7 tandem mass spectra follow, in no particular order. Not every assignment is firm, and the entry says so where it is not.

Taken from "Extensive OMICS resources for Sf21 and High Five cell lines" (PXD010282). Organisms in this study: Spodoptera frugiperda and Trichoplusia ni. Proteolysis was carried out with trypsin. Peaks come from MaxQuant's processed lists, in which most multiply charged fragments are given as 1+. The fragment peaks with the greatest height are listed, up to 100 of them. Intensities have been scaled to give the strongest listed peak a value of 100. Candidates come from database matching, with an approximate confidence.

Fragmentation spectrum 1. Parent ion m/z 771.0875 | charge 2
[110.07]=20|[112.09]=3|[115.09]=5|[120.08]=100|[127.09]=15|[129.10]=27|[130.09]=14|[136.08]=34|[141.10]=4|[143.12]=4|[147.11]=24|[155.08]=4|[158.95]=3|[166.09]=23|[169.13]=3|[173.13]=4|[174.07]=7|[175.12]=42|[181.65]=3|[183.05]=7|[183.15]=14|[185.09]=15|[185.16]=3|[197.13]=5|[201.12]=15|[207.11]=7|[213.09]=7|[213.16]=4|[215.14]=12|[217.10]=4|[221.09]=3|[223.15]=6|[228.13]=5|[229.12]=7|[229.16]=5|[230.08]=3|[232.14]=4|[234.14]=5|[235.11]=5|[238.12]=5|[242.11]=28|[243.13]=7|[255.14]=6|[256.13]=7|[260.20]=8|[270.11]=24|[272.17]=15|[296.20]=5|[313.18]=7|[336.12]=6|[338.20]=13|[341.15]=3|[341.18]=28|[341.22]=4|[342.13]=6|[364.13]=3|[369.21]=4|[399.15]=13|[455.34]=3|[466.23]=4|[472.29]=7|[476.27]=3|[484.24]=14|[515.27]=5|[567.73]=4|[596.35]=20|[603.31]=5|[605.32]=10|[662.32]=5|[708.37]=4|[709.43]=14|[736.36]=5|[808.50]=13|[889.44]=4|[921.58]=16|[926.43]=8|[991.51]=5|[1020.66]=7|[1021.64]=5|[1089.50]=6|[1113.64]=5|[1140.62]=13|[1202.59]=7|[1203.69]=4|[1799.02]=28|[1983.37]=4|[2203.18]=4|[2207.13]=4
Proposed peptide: no reliable match

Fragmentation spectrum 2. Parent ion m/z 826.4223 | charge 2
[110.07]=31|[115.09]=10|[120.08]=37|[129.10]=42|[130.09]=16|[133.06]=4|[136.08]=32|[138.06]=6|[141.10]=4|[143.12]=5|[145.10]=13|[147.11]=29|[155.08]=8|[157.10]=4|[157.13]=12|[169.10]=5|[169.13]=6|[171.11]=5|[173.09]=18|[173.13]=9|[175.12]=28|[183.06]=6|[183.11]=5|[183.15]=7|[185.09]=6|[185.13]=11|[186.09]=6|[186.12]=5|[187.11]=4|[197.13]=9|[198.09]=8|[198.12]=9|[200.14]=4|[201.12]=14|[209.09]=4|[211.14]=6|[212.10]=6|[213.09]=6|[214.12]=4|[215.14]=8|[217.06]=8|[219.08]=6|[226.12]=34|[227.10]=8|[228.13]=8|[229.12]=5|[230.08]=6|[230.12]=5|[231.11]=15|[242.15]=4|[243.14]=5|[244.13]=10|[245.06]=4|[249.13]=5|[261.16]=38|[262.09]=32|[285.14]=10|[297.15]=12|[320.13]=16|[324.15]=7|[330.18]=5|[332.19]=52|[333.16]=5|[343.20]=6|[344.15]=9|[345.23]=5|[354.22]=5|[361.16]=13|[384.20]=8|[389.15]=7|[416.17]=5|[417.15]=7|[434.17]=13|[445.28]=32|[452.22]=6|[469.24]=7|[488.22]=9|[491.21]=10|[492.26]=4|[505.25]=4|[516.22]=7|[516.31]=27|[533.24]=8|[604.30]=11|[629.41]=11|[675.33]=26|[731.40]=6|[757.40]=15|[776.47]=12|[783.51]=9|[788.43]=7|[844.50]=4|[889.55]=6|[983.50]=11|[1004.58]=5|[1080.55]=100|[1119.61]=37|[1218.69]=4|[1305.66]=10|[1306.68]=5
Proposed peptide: no peptide assigned

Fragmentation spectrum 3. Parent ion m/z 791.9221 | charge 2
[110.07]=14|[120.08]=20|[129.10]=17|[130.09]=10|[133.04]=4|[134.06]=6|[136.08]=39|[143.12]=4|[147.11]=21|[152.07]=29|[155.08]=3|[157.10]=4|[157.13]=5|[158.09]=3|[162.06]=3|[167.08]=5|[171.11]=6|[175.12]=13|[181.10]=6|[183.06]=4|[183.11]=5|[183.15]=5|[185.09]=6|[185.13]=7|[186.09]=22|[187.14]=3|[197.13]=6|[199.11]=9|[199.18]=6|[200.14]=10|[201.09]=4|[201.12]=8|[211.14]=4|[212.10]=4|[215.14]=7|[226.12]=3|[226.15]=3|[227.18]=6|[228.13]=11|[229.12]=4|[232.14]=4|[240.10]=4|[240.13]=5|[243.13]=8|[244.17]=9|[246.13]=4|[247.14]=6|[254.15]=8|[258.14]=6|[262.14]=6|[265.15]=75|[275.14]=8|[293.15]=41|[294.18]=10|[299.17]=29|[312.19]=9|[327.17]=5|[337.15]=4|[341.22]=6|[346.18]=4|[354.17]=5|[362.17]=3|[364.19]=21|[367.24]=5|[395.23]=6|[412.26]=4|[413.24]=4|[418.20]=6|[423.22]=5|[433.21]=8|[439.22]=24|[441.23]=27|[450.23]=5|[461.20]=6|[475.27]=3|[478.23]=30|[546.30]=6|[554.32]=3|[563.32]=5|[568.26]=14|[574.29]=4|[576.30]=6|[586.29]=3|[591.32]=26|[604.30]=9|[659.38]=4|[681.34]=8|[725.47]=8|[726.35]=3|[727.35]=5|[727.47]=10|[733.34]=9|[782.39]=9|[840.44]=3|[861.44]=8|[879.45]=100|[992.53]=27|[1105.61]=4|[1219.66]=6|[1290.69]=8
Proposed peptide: no confident match

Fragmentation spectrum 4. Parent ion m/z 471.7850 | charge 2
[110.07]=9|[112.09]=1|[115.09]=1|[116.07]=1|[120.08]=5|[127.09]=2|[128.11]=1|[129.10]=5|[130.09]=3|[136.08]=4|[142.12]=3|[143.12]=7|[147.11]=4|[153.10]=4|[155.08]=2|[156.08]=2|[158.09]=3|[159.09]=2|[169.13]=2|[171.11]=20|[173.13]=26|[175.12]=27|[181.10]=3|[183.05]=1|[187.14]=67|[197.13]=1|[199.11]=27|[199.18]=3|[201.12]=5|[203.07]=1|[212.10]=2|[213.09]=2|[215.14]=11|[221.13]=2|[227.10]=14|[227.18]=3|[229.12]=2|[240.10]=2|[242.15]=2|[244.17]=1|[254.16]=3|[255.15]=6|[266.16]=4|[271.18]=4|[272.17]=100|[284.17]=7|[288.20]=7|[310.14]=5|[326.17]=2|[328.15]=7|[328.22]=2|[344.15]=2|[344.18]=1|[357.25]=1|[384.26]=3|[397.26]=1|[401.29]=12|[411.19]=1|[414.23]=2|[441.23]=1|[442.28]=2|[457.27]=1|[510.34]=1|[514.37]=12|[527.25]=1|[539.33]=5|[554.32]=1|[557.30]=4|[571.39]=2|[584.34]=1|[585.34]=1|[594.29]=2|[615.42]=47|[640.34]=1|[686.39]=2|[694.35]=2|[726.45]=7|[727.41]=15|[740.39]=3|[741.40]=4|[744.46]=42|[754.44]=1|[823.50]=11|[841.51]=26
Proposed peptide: TPETILIR - confident
Fragment matches:
mz,ion
175.12,y1
288.20,y2
401.29,y3
514.37,y4
615.42,y5
744.46,y6
841.51,y7
199.11,b2
328.15,b3
158.09,y1-NH3
271.18,y2-NH3
384.26,y3-NH3
726.45,y6-H2O
823.50,y7-H2O
181.10,b2-H2O
310.14,b3-H2O
411.19,b4-H2O
171.11,a2
187.14,TI-CO internal
197.13,TI-H2O internal
199.18,IL-CO internal
215.14,TI internal
227.10,PE internal
227.18,IL internal
326.17,ETI-H2O internal
328.22,TIL internal
344.18,ETI internal
554.32,PETIL internal
112.09,immonium R-NH3

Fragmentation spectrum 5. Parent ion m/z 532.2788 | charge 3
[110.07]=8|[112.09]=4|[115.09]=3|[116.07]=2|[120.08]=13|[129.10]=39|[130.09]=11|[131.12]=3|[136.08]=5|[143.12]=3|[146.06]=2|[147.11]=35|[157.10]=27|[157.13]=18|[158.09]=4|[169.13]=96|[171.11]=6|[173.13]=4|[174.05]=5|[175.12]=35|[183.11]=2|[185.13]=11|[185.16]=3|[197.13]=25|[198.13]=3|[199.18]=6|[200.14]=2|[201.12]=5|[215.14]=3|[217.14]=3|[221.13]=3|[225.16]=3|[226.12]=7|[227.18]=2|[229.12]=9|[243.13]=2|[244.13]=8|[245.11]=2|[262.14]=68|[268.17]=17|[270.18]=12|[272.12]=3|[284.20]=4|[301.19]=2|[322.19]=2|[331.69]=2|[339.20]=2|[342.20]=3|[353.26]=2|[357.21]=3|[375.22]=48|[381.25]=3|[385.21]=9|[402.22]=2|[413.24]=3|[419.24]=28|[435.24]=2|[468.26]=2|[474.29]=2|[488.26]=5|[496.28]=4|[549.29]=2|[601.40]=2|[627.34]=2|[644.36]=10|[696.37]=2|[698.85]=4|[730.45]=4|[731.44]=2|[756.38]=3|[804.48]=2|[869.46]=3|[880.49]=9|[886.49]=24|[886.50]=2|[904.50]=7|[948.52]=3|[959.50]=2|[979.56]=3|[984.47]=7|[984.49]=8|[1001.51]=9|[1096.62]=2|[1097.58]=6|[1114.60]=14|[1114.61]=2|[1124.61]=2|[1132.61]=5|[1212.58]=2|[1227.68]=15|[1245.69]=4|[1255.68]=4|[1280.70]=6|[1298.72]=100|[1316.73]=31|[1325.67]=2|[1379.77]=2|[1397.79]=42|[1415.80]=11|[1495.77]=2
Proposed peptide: unidentified

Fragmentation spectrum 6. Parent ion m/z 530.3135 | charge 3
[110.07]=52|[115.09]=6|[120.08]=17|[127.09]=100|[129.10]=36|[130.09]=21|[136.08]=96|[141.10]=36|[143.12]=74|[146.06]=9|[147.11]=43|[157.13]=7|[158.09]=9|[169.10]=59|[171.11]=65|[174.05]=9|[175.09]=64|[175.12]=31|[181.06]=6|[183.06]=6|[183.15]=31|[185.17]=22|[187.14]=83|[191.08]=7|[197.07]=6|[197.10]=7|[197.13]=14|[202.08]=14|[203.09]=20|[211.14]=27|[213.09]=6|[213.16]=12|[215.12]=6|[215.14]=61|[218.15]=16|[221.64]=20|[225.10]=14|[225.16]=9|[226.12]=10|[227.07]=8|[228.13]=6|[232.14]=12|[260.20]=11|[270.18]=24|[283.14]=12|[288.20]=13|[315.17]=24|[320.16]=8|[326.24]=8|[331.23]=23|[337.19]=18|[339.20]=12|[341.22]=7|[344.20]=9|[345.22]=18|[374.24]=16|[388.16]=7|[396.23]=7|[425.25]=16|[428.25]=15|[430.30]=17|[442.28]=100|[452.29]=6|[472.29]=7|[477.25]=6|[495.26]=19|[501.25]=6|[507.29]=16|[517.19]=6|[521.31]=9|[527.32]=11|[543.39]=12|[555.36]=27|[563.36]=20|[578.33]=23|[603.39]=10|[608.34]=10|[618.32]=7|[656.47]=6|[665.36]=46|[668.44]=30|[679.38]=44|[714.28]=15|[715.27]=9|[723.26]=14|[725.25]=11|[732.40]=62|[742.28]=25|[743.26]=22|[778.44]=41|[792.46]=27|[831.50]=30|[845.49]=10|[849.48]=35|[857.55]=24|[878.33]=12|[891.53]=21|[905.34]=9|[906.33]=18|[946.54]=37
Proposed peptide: no peptide assigned

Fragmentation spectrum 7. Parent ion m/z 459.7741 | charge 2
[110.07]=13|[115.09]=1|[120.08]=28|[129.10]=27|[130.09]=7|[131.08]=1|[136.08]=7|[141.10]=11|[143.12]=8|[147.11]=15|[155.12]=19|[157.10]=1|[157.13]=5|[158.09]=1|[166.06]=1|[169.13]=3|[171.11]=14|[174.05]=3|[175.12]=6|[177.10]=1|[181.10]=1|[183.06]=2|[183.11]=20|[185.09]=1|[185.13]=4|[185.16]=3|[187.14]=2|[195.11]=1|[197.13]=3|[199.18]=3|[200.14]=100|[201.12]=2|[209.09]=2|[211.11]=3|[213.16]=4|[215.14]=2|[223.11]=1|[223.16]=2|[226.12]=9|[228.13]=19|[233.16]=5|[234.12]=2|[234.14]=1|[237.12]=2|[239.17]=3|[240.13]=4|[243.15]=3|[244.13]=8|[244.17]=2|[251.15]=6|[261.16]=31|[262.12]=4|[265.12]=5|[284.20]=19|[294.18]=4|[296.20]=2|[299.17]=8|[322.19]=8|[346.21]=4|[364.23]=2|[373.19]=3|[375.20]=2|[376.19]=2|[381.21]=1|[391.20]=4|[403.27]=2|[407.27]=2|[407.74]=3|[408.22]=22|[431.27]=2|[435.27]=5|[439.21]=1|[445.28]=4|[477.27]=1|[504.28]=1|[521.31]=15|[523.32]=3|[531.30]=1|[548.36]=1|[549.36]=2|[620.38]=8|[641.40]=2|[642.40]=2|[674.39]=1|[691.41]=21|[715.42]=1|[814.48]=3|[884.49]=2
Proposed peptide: NIAVLFNK - possible; else NLAVLFNK - possible
Fragment matches, taking the likeliest candidate:
mz,ion
147.11,y1
261.16,y2
408.22,y3
521.31,y4
620.38,y5
691.41,y6
346.21,y6 2+
228.13,b2
299.17,b3
129.10,y1-H2O
130.09,y1-NH3
243.15,y2-H2O
244.13,y2-NH3
391.20,y3-NH3
504.28,y4-NH3
674.39,y6-NH3
211.11,b2-NH3
381.21,b4-NH3
200.14,a2
143.12,AV-CO internal
157.13,IA-CO internal
171.11,AV internal
185.13,IA internal
185.16,VL-CO internal
213.16,VL internal
234.12,FN-CO internal
262.12,FN internal
284.20,IAV internal
375.20,LFN internal
431.27,AVLF internal
120.08,immonium F